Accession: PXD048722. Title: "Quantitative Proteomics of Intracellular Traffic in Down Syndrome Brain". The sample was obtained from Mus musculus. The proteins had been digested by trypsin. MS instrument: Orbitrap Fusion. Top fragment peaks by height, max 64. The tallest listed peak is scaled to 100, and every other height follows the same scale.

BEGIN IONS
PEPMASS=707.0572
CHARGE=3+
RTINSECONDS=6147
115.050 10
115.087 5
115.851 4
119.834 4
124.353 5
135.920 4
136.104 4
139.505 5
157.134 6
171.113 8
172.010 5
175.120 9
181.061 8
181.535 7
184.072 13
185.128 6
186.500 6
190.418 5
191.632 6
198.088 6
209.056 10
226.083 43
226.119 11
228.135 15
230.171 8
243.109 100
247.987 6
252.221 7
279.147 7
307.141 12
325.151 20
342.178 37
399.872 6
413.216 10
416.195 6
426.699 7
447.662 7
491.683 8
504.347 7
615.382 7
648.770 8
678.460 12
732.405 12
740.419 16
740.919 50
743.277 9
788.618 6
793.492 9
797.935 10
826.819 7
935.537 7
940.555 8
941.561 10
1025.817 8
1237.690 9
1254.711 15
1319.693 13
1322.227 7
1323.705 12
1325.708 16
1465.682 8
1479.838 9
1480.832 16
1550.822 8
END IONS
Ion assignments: 243.109 b2, 226.083 b2-NH3, 342.178 b3, 325.151 b3-NH3, 740.419 y10²⁺, 1480.832 y10 M+1, 1254.711 y8, 678.460 y3, 413.216 b4, 1479.838 y10, 793.492 y4, 1237.690 y8-NH3, 175.120 y1, 940.555 y5
Assignment: NQVALNPQNTVFDAK(+304.21)R - 99%
Calculated monoisotopic mass: 2118.1506 Da | Explained intensity: 42% | Cleavages seen: 9 of 15 | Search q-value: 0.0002 | Residues the ladder does not order: N1-Q2, L5-N6, P7-Q8, N9-V11, A14-K15